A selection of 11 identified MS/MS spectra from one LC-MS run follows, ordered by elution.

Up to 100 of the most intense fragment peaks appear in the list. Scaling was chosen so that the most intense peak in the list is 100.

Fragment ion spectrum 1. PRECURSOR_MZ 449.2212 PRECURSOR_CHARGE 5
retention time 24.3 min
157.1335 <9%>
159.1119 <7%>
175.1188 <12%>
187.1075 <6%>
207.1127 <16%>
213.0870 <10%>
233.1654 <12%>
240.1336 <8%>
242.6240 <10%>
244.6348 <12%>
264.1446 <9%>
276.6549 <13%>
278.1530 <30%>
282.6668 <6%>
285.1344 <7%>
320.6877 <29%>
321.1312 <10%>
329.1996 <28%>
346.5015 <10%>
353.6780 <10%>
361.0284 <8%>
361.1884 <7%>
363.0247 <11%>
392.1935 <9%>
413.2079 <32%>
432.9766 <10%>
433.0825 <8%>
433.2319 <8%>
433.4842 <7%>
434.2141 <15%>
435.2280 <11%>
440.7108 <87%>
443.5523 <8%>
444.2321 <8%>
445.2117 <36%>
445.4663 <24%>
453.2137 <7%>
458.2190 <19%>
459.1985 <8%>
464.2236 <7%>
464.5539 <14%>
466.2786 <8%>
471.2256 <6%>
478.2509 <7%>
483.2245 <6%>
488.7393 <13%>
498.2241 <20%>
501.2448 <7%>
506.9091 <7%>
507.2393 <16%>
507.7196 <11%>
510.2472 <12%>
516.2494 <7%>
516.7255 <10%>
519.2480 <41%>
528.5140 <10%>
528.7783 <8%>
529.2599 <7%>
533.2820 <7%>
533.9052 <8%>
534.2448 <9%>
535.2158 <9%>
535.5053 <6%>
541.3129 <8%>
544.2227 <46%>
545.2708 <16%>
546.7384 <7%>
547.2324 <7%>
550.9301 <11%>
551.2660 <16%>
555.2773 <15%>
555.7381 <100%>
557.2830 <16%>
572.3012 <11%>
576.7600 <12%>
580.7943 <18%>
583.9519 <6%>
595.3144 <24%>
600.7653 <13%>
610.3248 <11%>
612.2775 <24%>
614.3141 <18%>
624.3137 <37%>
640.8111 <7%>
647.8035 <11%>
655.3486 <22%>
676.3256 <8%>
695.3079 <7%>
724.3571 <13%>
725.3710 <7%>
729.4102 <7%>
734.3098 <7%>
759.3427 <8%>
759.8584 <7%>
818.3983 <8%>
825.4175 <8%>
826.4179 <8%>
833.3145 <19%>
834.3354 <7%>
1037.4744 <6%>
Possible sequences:
* NQHLVNQQKDPDTEEYRK 99%
PTMs: none; Chemical formula: C94H148N30O34; Matched intensity: 16%; Bond coverage: 9 of 17; Order not shown by the fragments: N1-L4, N6-Q8, P11-D12, Y16-K18
Assignments: 346.5015 y8+++, 353.6780 y5-H2O++, 413.2079 y6++, 466.2786 y3, 506.9091 b13+++, 510.2472 y8-H2O++, 519.2480 y8++, 550.9301 y13+++, 551.2660 y13+++ M+1, 576.7600 y9++, 583.9519 y14+++, 595.3144 y4, 640.8111 y10++, 724.3571 y5, 759.8584 b13++, 825.4175 y6, 1037.4744 y8

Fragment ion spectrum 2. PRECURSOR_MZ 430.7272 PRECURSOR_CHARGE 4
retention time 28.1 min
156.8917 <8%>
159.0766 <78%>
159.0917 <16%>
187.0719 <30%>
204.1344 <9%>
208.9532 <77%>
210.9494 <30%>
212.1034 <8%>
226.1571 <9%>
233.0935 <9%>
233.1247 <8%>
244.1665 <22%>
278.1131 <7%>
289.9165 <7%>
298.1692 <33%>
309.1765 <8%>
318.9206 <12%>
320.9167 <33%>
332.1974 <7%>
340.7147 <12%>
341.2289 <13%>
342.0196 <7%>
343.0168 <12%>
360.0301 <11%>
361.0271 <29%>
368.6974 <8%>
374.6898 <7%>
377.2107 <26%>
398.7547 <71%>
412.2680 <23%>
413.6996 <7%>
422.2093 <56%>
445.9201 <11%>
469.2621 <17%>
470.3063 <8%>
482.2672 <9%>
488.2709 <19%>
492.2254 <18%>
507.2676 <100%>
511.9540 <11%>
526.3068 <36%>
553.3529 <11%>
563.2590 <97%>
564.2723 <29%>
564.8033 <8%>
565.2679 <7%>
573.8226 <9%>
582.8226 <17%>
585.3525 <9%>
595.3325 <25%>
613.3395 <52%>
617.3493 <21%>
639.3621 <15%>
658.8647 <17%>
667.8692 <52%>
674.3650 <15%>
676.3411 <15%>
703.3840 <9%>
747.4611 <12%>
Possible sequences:
* DAAGAGLEC(+57.02)KPRPLHK 90%
PTMs: carbamidomethylation on C9; Chemical formula: C73H122N24O22S; Matched intensity: 21%; Bond coverage: 7 of 15; Order not shown by the fragments: D1-A2, E8-K10, P11-K16
Assignments: 159.0766 a2, 187.0719 b2, 469.2621 y12+++, 488.2709 y13+++, 511.9540 y14+++, 573.8226 y9-H2O++, 582.8226 y9++, 639.3621 y10++, 658.8647 y11-H2O++, 667.8692 y11++, 703.3840 y12++, 747.4611 y6

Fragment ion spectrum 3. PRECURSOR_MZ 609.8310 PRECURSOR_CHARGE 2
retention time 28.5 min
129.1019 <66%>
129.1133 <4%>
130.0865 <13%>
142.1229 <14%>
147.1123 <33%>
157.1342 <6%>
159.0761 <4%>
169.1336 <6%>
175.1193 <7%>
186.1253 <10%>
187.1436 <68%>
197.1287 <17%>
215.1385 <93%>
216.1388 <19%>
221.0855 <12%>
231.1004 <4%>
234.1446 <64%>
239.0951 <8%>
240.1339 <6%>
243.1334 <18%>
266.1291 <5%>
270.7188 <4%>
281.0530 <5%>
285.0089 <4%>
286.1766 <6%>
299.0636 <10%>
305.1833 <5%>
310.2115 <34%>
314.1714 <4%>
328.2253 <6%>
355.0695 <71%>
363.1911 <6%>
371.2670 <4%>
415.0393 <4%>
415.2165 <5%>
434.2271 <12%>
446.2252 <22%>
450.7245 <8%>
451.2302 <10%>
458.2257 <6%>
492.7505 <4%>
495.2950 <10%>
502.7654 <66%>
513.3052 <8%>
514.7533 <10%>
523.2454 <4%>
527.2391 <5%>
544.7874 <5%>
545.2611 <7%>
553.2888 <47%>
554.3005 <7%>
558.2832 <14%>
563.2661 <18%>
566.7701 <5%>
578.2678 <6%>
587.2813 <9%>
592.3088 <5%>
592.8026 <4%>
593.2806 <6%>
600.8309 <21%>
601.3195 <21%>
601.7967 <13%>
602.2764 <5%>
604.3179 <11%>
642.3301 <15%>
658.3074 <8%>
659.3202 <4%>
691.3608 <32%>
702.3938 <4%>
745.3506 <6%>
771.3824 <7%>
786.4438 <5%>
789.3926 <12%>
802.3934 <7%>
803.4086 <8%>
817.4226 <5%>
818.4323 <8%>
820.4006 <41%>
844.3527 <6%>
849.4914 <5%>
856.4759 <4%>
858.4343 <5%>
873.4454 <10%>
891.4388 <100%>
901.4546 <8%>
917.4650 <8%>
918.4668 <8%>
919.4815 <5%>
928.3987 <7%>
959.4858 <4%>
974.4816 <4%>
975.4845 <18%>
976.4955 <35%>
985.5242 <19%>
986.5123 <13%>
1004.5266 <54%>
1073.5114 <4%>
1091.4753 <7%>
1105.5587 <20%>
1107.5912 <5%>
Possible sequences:
* LTIAEKEAESK 99%
PTMs: none; Chemical formula: C52H91N13O20; Matched intensity: 59%; Bond coverage: 10 of 10; Order not shown by the fragments: none
Assignments: 129.1019 y1-H2O, 130.0865 y1-NH3, 147.1123 y1, 187.1436 a2, 197.1287 b2-H2O, 215.1385 b2, 234.1446 y2, 286.1766 int(TIA), 310.2115 b3-H2O, 314.1714 int(IAE), 328.2253 b3, 363.1911 y3, 415.2165 int(TIAE), 434.2271 y4, 446.2252 y8++, 458.2257 int(AEKE), 502.7654 y9++, 545.2611 y5-H2O, 553.2888 y10++, 563.2661 y5, 600.8309 p-H2O++, 601.3195 p-NH3++, 691.3608 y6, 802.3934 y7-H2O, 820.4006 y7, 856.4759 b8, 891.4388 y8, 985.5242 b9, 986.5123 y9-H2O, 1004.5266 y9

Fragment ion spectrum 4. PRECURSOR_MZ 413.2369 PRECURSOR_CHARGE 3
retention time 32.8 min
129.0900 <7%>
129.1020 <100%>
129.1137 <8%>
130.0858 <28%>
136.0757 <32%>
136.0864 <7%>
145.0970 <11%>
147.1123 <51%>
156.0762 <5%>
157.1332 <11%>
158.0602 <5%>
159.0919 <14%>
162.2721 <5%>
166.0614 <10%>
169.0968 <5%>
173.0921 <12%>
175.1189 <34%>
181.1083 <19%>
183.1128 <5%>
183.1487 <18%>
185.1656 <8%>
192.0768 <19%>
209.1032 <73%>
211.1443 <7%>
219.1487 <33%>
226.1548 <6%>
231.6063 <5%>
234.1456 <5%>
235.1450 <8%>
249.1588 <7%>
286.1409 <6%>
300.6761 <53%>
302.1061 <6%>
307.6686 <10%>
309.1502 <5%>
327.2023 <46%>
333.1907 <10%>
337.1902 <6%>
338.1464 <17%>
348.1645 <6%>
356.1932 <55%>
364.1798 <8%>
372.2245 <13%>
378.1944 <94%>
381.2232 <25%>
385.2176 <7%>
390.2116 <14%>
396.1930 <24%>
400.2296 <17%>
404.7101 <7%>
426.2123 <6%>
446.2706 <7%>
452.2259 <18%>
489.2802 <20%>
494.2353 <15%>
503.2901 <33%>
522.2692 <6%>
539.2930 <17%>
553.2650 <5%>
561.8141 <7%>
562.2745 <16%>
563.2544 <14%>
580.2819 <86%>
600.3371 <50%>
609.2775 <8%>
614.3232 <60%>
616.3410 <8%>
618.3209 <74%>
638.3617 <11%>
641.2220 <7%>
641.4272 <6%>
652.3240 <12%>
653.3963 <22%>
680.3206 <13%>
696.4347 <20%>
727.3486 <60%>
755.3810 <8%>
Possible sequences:
* KQQPGVPGSLAR 90%
PTMs: none; Chemical formula: C53H92N18O16; Matched intensity: 14%; Bond coverage: 6 of 11; Order not shown by the fragments: K1-Q3, P4-G5, S9-A11
Assignments: 129.1137 immonium R, 175.1189 y1, 300.6761 y6++, 385.2176 b3, 446.2706 y4, 503.2901 y5, 522.2692 b5-NH3, 539.2930 b5, 600.3371 y6, 638.3617 b6

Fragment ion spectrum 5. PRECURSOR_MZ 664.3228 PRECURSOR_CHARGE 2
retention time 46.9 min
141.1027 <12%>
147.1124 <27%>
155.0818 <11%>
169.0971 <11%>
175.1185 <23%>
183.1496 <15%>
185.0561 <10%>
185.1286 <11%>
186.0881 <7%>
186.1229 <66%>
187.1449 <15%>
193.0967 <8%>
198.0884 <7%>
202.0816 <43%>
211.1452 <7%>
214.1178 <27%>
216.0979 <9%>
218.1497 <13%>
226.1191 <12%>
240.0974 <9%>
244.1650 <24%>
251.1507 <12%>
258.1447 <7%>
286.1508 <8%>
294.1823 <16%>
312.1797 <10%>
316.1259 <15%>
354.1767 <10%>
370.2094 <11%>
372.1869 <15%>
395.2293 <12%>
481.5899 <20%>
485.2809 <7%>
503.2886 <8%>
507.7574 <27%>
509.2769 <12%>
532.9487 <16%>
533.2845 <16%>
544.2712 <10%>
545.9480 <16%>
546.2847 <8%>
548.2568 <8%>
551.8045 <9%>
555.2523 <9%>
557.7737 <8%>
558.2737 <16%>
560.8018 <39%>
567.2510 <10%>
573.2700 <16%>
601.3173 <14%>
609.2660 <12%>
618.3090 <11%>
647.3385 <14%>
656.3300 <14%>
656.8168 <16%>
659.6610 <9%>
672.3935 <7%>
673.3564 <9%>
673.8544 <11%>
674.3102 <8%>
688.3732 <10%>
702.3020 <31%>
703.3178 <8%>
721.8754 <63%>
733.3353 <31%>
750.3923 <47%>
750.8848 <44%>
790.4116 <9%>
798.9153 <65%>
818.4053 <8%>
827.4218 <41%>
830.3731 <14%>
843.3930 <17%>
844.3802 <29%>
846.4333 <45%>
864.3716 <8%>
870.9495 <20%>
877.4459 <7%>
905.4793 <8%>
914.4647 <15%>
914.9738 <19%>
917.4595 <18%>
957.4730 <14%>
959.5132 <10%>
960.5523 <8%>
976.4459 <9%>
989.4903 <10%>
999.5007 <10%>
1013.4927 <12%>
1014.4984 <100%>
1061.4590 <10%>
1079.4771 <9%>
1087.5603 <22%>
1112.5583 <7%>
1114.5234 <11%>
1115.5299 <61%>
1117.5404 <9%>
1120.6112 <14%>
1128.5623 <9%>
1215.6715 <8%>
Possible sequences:
* NVTGLC(+57.02)LEEHR 90%
PTMs: carbamidomethylation on C6; Chemical formula: C54H90N18O19S; Matched intensity: 12%; Bond coverage: 6 of 10; Order not shown by the fragments: N1-V2, C6-E9
Assignments: 175.1185 y1, 186.1229 a2, 214.1178 b2, 312.1797 y2, 354.1767 b4-H2O, 372.1869 b4, 485.2809 b5, 557.7737 y9++, 843.3930 y6, 1013.4927 y8, 1114.5234 y9

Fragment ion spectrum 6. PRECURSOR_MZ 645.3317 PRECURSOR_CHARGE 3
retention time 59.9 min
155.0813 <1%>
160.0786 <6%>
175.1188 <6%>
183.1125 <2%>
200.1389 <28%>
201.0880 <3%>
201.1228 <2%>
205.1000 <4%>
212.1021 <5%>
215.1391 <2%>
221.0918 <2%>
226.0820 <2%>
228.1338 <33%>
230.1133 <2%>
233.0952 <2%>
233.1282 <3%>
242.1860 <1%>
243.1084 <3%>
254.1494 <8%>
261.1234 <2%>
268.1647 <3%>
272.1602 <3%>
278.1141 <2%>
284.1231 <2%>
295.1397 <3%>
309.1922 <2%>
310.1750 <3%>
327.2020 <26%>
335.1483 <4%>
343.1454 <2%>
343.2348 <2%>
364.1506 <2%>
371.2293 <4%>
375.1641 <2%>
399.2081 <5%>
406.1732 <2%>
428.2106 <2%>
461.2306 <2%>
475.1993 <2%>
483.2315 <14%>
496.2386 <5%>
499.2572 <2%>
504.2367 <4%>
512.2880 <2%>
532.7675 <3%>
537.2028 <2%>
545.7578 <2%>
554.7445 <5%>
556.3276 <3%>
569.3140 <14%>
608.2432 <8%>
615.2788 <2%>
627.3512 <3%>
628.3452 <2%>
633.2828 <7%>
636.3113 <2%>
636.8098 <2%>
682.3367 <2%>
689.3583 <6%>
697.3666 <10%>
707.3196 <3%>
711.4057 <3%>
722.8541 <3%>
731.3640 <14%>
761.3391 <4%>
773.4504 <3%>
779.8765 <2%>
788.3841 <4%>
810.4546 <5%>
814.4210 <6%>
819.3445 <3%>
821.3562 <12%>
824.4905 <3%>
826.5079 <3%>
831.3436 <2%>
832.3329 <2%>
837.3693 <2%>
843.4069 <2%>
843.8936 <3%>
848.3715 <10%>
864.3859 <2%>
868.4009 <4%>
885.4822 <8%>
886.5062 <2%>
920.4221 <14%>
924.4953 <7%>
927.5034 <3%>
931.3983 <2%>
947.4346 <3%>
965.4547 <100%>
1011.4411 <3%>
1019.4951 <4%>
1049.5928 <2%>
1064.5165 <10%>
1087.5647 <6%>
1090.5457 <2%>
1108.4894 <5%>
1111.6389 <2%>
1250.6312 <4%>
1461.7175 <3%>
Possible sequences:
* LKQLTIEPYSQEEAER 90%
PTMs: none; Chemical formula: C84H136N22O30; Matched intensity: 9%; Bond coverage: 8 of 15; Order not shown by the fragments: L1-K2, Q3-E7, E13-E15
Assignments: 175.1188 y1, 242.1860 b2, 504.2367 y4, 554.7445 y9++, 615.2788 y5-H2O, 633.2828 y5, 761.3391 y6, 826.5079 b7, 831.3436 y7-NH3, 848.3715 y7, 1011.4411 y8, 1108.4894 y9
Likely also present: MTQNPNYYNLQGISHR (3+, m/z 645.97): 233.0952 b2, 399.2081 y3, 475.1993 b4, 569.3140 y5, 810.4546 y7, 924.4953 y8, 1087.5647 y9, 1250.6312 y10, 1461.7175 y12

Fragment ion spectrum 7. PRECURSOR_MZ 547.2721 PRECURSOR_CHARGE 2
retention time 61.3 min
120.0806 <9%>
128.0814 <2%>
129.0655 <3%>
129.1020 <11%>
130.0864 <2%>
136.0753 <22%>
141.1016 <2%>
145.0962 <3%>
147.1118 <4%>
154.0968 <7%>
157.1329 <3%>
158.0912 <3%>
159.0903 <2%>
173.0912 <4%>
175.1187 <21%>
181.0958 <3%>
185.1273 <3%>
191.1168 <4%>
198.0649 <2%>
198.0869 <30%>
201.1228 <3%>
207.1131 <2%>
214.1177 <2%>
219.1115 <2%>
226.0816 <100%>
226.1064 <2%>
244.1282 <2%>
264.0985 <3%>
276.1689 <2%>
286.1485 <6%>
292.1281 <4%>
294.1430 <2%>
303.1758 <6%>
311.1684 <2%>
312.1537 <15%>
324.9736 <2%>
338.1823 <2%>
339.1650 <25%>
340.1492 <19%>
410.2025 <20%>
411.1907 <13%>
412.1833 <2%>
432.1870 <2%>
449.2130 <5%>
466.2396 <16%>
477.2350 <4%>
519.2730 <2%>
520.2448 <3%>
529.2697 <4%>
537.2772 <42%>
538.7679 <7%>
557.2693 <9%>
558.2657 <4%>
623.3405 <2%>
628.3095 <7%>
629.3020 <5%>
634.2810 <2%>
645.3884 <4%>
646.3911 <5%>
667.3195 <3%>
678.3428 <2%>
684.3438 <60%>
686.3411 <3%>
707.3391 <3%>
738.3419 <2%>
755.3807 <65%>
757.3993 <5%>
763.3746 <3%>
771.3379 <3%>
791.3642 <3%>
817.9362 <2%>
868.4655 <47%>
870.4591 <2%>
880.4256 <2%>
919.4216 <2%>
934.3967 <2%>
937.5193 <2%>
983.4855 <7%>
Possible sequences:
* REAAEAYQR 99%
PTMs: none; Chemical formula: C45H72N16O16; Matched intensity: 24%; Bond coverage: 5 of 8; Order not shown by the fragments: R1-E2, A3-E5
Assignments: 136.0753 immonium Y, 158.0912 y1-NH3, 175.1187 y1, 286.1485 b2, 303.1758 y2, 411.1907 b4-NH3, 449.2130 y3-NH3, 466.2396 y3, 520.2448 y4-NH3, 529.2697 a5, 537.2772 y4, 538.7679 p-NH3++, 557.2693 b5, 628.3095 b6, 763.3746 a7, 791.3642 b7, 919.4216 b8

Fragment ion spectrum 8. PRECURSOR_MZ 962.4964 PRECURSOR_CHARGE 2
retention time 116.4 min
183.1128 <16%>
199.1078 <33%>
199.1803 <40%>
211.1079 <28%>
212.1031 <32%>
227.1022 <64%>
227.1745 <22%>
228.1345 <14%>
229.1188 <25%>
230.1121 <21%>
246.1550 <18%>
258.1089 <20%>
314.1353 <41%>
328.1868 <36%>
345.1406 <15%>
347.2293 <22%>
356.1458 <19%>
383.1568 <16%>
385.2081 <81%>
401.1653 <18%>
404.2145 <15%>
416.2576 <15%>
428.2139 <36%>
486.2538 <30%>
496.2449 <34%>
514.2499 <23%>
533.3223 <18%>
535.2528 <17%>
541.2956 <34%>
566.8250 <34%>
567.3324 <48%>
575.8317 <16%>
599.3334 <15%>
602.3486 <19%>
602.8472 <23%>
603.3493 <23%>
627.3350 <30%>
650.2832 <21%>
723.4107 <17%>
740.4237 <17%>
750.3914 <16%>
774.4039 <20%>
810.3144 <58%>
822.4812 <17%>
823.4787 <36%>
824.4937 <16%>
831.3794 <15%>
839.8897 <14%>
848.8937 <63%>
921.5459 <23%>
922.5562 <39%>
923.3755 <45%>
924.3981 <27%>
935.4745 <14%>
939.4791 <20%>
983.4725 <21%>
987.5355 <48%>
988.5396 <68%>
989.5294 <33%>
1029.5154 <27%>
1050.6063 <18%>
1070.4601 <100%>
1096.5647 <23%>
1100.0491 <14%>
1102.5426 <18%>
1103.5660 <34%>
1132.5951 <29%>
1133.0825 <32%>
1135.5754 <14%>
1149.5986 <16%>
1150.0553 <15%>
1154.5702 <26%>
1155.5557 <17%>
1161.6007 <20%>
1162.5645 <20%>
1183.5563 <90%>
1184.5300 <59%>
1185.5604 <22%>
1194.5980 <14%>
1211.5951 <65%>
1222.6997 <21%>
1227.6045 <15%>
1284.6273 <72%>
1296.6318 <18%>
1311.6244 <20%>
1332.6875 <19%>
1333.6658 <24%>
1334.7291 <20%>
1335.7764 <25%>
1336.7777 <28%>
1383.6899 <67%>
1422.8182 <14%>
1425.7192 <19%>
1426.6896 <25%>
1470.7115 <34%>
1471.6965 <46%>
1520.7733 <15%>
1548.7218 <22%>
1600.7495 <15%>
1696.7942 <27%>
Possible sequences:
* AVQELVGMIFDVESMKK 90%
PTMs: none; Chemical formula: C85H142N20O26S2; Matched intensity: 9%; Bond coverage: 6 of 16; Order not shown by the fragments: A1-E4, F10-K17
Assignments: 428.2139 b4, 541.2956 b5, 983.4725 y8, 1096.5647 y9, 1227.6045 y10, 1284.6273 y11, 1383.6899 y12
Likely also present: RPLIDQVVQTALSETQDPEEVSVTVK (3+, m/z 961.17): 347.2293 y3, 533.3223 y5, 723.4107 b6, 822.4812 b7, 921.5459 b8, 987.5355 y9

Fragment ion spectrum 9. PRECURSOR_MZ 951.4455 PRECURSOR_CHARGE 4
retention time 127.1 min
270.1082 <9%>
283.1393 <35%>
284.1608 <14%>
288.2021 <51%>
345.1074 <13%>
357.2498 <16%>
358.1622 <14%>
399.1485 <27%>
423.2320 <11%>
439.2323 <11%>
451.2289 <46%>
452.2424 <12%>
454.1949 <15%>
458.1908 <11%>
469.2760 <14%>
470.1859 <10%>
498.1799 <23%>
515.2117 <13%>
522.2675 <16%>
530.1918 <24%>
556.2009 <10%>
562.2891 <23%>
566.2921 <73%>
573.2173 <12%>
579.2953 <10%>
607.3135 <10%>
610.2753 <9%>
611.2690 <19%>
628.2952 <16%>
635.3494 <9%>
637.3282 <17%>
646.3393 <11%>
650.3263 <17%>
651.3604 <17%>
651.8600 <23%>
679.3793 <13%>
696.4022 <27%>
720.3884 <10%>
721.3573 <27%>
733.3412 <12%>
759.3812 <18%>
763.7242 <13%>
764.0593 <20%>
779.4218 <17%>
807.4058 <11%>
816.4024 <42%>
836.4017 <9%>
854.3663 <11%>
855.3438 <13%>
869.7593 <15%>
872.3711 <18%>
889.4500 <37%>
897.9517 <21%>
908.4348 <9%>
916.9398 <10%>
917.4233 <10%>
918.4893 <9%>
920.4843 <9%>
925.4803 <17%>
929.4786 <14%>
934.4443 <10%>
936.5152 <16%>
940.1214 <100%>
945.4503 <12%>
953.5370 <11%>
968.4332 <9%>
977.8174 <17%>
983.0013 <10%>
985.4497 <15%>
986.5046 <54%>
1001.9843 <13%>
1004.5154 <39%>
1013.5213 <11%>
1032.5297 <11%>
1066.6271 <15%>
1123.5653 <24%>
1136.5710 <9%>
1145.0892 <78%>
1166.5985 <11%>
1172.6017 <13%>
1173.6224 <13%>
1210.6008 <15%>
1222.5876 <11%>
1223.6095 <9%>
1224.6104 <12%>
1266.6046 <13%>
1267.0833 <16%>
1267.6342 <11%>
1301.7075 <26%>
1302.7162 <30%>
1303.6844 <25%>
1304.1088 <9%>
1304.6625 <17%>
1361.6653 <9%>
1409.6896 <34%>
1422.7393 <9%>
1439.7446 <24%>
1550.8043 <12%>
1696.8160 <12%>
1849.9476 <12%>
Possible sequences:
* GIDDNLDEIPDGEMPQVDHLVFMVHGIGPVC(+57.02)DLR 90%
PTMs: carbamidomethylation on C31; Chemical formula: C164H256N44O54S3; Matched intensity: 44%; Bond coverage: 15 of 33; Order not shown by the fragments: G1-N5, D7-E8, P10-E13, P15-Q16, H19-V24, P29-D32, L33-R34
Assignments: 270.1082 int(PDG), 288.2021 y2, 358.1622 int(LDE), 399.1485 int(PDGE), 458.1908 int(IDDN), 498.1799 b5-NH3, 515.2117 b5, 530.1918 int(PDGEM), 562.2891 y10++, 610.2753 b6-H2O, 611.2690 b6-NH3, 628.2952 b6, 759.3812 y6, 763.7242 y20+++, 764.0593 y20+++ M+1, 807.4058 y21+++, 816.4024 y7, 854.3663 b8-H2O, 855.3438 b8-NH3, 872.3711 b8, 925.4803 y16++, 929.4786 y8, 940.1214 y25+++, 968.4332 b9-NH3, 977.8174 y26+++, 983.0013 y17++, 985.4497 b9, 986.5046 y9, 1032.5297 y18++, 1123.5653 y10, 1136.5710 y20-NH3++, 1145.0892 y20++, 1210.6008 y21++, 1266.6046 y22-NH3++, 1409.6896 y25++, 1849.9476 y16

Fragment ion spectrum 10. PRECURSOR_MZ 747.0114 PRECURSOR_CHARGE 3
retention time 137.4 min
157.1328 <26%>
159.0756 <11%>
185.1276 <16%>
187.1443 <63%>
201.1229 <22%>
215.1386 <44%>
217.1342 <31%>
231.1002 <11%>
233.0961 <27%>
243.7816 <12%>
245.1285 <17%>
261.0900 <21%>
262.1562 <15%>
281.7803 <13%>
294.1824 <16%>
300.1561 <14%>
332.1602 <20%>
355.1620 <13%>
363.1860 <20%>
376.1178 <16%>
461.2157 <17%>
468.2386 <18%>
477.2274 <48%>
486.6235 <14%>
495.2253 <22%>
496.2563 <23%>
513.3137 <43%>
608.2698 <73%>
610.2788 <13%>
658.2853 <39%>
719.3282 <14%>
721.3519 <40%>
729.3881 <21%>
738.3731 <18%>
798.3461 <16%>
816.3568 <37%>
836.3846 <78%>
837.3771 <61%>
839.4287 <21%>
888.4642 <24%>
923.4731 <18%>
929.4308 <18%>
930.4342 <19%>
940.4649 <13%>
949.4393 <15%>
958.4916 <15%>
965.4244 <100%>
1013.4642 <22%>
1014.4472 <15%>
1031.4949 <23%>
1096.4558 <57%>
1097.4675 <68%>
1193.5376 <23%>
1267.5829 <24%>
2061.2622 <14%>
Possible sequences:
* ITPFSYYTGIMEDIMNSEK 90%
PTMs: none; Chemical formula: C100H151N21O33S2; Matched intensity: 47%; Bond coverage: 8 of 18; Order not shown by the fragments: I1-T2, P3-I10, S17-K19
Assignments: 187.1443 a2, 215.1386 b2, 294.1824 b3-H2O, 332.1602 int(PFS), 363.1860 y3, 376.1178 int(MED), 477.2274 y4, 495.2253 int(PFSY), 608.2698 y5, 658.2853 int(PFSYY), 721.3519 y6, 836.3846 y7, 965.4244 y8, 1096.4558 y9, 1097.4675 y9 M+1

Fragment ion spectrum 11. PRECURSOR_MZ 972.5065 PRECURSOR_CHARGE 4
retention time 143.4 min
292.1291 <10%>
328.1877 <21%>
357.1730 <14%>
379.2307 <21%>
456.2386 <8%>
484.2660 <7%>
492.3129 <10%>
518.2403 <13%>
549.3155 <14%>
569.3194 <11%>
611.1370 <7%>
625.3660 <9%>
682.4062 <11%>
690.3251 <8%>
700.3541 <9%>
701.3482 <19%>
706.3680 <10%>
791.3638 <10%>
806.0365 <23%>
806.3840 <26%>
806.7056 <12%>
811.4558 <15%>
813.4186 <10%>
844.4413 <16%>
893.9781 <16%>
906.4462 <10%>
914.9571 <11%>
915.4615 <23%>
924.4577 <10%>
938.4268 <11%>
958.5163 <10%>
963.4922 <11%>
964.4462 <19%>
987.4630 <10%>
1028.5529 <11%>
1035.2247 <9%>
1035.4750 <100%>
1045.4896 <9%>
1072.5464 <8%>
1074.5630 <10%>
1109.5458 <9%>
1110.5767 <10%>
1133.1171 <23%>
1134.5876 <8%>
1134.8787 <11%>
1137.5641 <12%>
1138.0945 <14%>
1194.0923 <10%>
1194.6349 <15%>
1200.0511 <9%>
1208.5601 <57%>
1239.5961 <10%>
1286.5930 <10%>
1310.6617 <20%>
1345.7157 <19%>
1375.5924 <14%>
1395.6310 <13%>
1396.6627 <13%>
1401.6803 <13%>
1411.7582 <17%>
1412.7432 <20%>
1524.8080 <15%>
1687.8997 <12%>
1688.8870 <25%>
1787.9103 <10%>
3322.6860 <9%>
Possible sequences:
* VLDLQLEFDEQAVLMENIVYLTNSLELEHIEVK 90%
PTMs: none; Chemical formula: C175H280N40O57S; Matched intensity: 21%; Bond coverage: 13 of 32; Order not shown by the fragments: V1-D3, L4-Q5, D9-A12, V13-L14, M15-I18, N23-E28, H29-K33
Assignments: 328.1877 b3, 569.3194 b5, 625.3660 y5, 682.4062 b6, 706.3680 y12++, 811.4558 b7, 844.4413 y14++, 893.9781 y15++, 958.5163 b8, 1137.5641 y19++, 1310.6617 y11, 1401.6803 b12, 1411.7582 y12, 1524.8080 y13, 1687.8997 y14

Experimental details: Sample species: Cricetulus griseus. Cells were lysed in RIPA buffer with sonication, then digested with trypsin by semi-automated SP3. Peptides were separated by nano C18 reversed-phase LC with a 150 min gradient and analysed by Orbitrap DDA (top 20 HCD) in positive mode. The sample: strain: CHO-K1 (monoclonal antibody producing); material: cells; medium: SFM-II; treatment: 37 °C (no shift). Cleavage enzyme: trypsin. Instrument: Orbitrap Eclipse (fragmentation by HCD).